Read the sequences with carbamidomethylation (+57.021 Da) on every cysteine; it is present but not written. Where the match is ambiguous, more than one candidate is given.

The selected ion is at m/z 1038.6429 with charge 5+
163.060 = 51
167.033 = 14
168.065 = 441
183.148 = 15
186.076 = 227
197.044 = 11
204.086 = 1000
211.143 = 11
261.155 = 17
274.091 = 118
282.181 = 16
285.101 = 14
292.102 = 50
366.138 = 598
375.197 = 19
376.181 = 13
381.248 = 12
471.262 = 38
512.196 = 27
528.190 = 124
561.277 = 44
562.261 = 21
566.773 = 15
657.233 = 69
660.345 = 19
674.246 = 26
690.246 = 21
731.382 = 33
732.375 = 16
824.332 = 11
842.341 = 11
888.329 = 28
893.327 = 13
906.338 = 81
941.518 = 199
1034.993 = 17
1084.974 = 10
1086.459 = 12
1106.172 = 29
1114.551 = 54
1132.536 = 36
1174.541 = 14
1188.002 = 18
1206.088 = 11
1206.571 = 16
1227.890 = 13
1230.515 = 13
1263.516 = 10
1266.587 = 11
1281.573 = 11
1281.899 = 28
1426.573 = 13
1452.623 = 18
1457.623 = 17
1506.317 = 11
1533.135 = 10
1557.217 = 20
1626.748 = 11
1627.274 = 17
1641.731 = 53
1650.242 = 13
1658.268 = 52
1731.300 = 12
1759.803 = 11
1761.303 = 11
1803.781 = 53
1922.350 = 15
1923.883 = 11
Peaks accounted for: -
Hits: unknown

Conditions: The protease used was trypsin. The fragmentation method was HCD.